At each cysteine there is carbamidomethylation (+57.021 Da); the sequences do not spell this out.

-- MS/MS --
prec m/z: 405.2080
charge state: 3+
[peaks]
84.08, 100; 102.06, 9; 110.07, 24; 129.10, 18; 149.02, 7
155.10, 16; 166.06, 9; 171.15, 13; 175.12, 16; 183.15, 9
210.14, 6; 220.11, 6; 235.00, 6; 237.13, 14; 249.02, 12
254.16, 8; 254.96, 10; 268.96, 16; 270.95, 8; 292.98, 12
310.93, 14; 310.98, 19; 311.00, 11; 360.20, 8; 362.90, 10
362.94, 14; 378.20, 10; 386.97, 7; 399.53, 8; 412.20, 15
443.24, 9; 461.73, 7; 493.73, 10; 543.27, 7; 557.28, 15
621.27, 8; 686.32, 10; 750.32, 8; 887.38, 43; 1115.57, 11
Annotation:
mz,ion
175.12,y1
360.20,y3
621.27,y5
750.32,y6
887.38,y7
493.73,y8^2
543.27,y9^2
443.24,y4-CH4SO
557.28,y5-CH4SO
461.73,y8-CH4SO^2
399.53,precursor-NH3^3
84.08,Imm-K-NH3
102.06,Imm-E
110.07,Imm-H
Candidates:
#1 KVVHENM(ox)NAR - 99%
Calculated monoisotopic mass: 1212.6033 Da | Precursor error: -1.0 ppm | Explained intensity: 48% | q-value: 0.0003 | Protein's organism: Enterobacter cloacae | Measured neutral mass: 1212.602 Da | Residues the ladder does not order: N6-M7, N8-A9

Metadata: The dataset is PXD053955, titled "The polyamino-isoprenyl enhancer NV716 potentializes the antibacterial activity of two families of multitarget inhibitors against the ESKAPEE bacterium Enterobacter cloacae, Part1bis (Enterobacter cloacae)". Sampled organism(s): Enterobacter cloacae. Proteolysis: trypsin. These spectra were measured on Q Exactive Plus. The software merged each recognised isotope cluster into one peak at charge 1.